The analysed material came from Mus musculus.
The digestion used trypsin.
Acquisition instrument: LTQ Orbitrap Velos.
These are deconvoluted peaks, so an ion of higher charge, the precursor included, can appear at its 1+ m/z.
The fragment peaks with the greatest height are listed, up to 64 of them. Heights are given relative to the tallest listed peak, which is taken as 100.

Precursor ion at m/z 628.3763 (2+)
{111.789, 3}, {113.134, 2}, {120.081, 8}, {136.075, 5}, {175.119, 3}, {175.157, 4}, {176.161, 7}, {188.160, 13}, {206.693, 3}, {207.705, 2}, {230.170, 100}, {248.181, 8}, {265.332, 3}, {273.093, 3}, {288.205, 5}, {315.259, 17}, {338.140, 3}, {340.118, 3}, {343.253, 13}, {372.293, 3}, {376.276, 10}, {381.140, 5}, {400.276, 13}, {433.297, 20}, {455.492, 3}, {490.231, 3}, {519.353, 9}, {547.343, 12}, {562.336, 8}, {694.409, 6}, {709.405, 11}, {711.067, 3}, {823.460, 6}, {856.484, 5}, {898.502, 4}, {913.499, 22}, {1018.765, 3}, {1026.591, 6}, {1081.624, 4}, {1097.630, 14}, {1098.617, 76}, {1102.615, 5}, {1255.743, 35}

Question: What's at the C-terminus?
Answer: Residue: lysine (K).

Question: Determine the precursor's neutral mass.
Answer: The m/z less the proton mass (1.00728), all multiplied by 2, is 1254.738 Da.

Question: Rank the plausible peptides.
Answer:
1. (+229.16)-LGFFEGK(+229.16) (confident, 99%)

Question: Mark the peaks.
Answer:
imm. F	120.081
intact tag	230.170
a1	315.259
b1	343.253
y1	376.276
b2	400.276
y2	433.297
a3	519.353
b3	547.343
y3	562.336
b4	694.409
y4	709.405
b5	823.460
y5	856.484
y6	913.499
p	1255.743

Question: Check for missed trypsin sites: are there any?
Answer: None present.

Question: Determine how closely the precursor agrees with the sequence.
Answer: By calculation the m/z is 628.3762, which means an error of +0.2 ppm.

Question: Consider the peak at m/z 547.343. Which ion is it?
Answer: The peak at m/z 547.343 is the ion b3, which here means the first 3 residues (LGF), charge 1+.

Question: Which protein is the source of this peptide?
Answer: Isoform 4 of Microtubule-associated protein 4 (Map4, P27546-4), residues 81 to 87 (other genes whose proteins hold it: 1).